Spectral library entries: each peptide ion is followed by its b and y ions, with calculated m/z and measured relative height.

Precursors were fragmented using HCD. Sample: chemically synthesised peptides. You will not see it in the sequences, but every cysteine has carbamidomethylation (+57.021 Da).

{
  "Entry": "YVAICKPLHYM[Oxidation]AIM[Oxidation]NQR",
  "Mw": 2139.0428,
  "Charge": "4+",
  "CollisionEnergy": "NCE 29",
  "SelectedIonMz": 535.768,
  "ions": [[175.119, 5, "y1"], [263.139, 31, "b2"], [282.632, 2, "y4²⁺"], [303.178, 4, "y2"], [334.176, 8, "b3"], [339.174, 2, "y5²⁺"], [374.692, 1, "y6²⁺"], [415.886, 1, "b10³⁺"], [417.220, 18, "y3"], [447.260, 2, "b4"], [448.210, 1, "y7²⁺"], [464.898, 3, "b11³⁺"], [469.229, 1, "y11³⁺"], [488.577, 3, "b12³⁺"], [511.927, 1, "y12³⁺"], [526.272, 1, "b13³⁺"], [529.742, 5, "y8²⁺"], [541.794, 2, "b9²⁺"], [564.256, 35, "y4"], [565.271, 28, "y13³⁺"], [598.271, 8, "y9²⁺"], [602.965, 13, "y14³⁺"], [607.291, 1, "b5"], [623.326, 2, "b10²⁺"], [626.644, 100, "y15³⁺"], [654.813, 1, "y10²⁺"], [659.667, 29, "y16³⁺"], [677.340, 6, "y5"], [696.844, 7, "b11²⁺"], [703.339, 28, "y11²⁺"], [732.362, 13, "b12²⁺"], [735.386, 7, "b6"], [748.377, 9, "y6"], [767.387, 14, "y12²⁺"], [788.904, 3, "b13²⁺"], [847.402, 27, "y13²⁺"], [895.412, 4, "y7"], [903.944, 4, "y14²⁺"], [939.463, 1, "y15²⁺"], [1058.476, 2, "y8"]]
}

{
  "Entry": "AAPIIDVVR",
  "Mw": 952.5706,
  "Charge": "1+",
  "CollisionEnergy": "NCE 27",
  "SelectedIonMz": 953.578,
  "ions": [[175.119, 44, "y1"], [240.134, 7, "b3"], [274.187, 6, "y2"], [353.218, 10, "b4"], [373.256, 100, "y3"], [466.302, 13, "b5"], [488.283, 6, "y4"], [581.329, 11, "b6"], [601.367, 3, "y5"], [680.398, 29, "b7"], [779.466, 13, "b8"], [811.504, 12, "y7"]]
}

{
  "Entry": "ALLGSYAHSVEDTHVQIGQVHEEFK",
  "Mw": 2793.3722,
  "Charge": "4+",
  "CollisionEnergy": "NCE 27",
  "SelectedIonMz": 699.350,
  "ions": [[147.113, 1, "y1"], [185.128, 36, "b2"], [294.181, 7, "y2"], [298.213, 4, "b3"], [345.166, 1, "y5²⁺"], [355.234, 1, "b4"], [394.701, 1, "y6²⁺"], [423.224, 2, "y3"], [484.253, 1, "y12³⁺"], [517.935, 6, "y13³⁺"], [543.783, 1, "y9²⁺"], [552.266, 3, "y4"], [556.278, 1, "y14³⁺"], [607.812, 1, "y10²⁺"], [657.346, 5, "y11²⁺"], [661.325, 1, "y17³⁺"], [689.325, 6, "y5"], [707.012, 6, "y18³⁺"], [725.875, 1, "y12²⁺"], [730.691, 4, "y19³⁺"], [741.355, 1, "b14²⁺"], [776.399, 20, "y13²⁺"], [785.045, 5, "y20³⁺"], [788.394, 2, "y6"], [790.889, 1, "b15²⁺"], [791.393, 1, "b22³⁺"], [814.056, 8, "y21³⁺"], [833.063, 65, "y22³⁺"], [834.407, 3, "b23³⁺"], [870.758, 100, "y23³⁺"], [898.434, 3, "y15²⁺"], [900.457, 1, "b9"], [908.452, 3, "y24³⁺"], [916.452, 2, "y7"], [939.971, 1, "b18²⁺"], [947.968, 4, "y16²⁺"], [973.474, 10, "y8"], [991.484, 9, "y17²⁺"], [999.526, 1, "b10"], [1004.000, 1, "b19²⁺"], [1060.014, 7, "y18²⁺"], [1086.558, 6, "y9"], [1095.532, 3, "y19²⁺"], [1177.064, 1, "y20²⁺"], [1214.616, 6, "y10"], [1243.595, 1, "b12"], [1313.685, 2, "y11"], [1450.744, 1, "y12"]]
}

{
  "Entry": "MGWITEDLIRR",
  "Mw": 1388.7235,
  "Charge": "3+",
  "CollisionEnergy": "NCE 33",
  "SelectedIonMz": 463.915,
  "ions": [[175.119, 23, "y1"], [189.069, 6, "b2"], [279.198, 18, "y4²⁺"], [331.220, 1, "y2"], [336.711, 9, "y5²⁺"], [375.149, 5, "b3"], [401.233, 3, "y6²⁺"], [444.304, 1, "y3"], [451.756, 38, "y7²⁺"], [508.298, 60, "y8²⁺"], [557.388, 7, "y4"], [601.338, 30, "y9²⁺"], [629.849, 100, "y10²⁺"], [672.415, 2, "y5"], [801.458, 2, "y6"], [902.505, 5, "y7"], [1015.589, 1, "y8"]]
}

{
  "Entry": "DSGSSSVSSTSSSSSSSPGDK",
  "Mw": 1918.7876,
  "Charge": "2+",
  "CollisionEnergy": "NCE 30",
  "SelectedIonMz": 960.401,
  "ions": [[147.113, 3, "y1"], [203.066, 9, "b2"], [260.088, 6, "b3"], [262.140, 5, "y2"], [319.161, 5, "y3"], [347.120, 15, "b4"], [416.214, 86, "y4"], [434.152, 7, "b5"], [503.246, 20, "y5"], [521.184, 12, "b6"], [590.278, 10, "y6"], [620.252, 12, "b7"], [677.310, 16, "y7"], [707.284, 12, "b8"], [764.342, 14, "y8"], [851.374, 20, "y9"], [859.372, 6, "y19²⁺"], [938.406, 21, "y10"], [1025.438, 38, "y11"], [1126.486, 29, "y12"], [1213.518, 40, "y13"], [1300.550, 100, "y14"], [1399.618, 20, "y15"], [1486.650, 14, "y16"], [1573.682, 8, "y17"]]
}